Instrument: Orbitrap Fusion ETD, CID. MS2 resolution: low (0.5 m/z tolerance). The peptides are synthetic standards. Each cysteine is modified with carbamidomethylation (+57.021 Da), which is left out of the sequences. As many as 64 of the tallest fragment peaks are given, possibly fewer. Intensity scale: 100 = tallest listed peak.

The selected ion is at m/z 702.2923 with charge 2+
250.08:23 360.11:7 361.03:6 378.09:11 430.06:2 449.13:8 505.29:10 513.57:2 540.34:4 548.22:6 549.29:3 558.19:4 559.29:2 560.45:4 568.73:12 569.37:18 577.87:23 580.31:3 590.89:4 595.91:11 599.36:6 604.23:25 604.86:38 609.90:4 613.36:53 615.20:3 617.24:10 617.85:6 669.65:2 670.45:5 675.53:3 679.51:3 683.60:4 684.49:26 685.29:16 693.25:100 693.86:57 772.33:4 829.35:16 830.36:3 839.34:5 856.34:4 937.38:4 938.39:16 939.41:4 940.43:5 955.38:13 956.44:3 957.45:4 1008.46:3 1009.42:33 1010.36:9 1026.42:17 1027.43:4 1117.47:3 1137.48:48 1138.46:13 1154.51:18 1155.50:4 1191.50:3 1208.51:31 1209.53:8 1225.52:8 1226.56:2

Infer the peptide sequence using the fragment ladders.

A neutral mass of 1402.570 Da follows from the precursor at m/z 702.2923 with charge 2+.

Reading from the C-terminal end, the y series starts at water plus a proton (19.018):
y2 250.08: +231.06 = a gap (could be A + C(+57.02), in either order)
y3 378.09: +128.01 = K/Q
y4 449.13: +71.04 = A
y5 548.22: +99.09 = V
y6 685.29: +137.07 = H
y7 772.33: +87.04 = S
y8 829.35: +57.02 = G
y9 957.45: +128.10 = K/Q
y10 1117.47: +160.02 = C(+57.02)
Subtract the last y ion from the whole peptide (MH+): 286.11 = a stretch of undetermined residues

b-ion series, N-terminus onward, starting at 1.007 (a proton):
b 856.34: +855.33 = a stretch of undetermined residues
b 955.38: +99.04 = V
b 1026.42: +71.04 = A
b 1154.51: +128.09 = K/Q
b 1225.52: +71.01 = A
Last b -> MH+ - H2O (whole peptide): 160.05 = C(+57.02)

Result: {286.11}C(K/Q)GSHVA(K/Q)AC, incomplete where a mass is shown.

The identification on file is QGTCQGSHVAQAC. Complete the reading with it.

- QGT: calculated 286.128, observed 286.11
Its calculated mass is 1402.572 Da, and the precursor gives 1402.570.

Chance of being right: 99%
Matched peaks: 250.08 [y(2)], 378.09 [y(3)], 449.13 [y(4)], 548.22 [y(5)], 685.29 [y(6)], 772.33 [y(7)], 829.35 [y(8)], 957.45 [y(9)], 1117.47 [y(10)], 609.90 [y(11)^2+], 856.34 [b(8)], 955.38 [b(9)], 1026.42 [b(10)], 1154.51 [b(11)], 577.87 [b(11)^2+], 1225.52 [b(12)], 613.36 [b(12)^2+], 360.11 [y(3)-H2O], 940.43 [y(9)-NH3], 430.06 [b(4)-NH3], 558.19 [b(5)-NH3], 615.20 [b(6)-NH3], 839.34 [b(8)-NH3], 937.38 [b(9)-H2O], 938.39 [b(9)-NH3], 1008.46 [b(10)-H2O], 1009.42 [b(10)-NH3], 1137.48 [b(11)-NH3], 1208.51 [b(12)-NH3], 604.23 [a(6) or b(12)-H2O^2+], 693.25 [prec-H2O^2+], 830.36 [y(8) M+1], 956.44 [b(9) M+1], 1010.36 [b(10)-NH3 M+1], 1027.43 [b(10) M+1], 1138.46 [b(11)-NH3 M+1], 1155.50 [b(11) M+1], 1209.53 [b(12)-NH3 M+1], 1226.56 [b(12) M+1]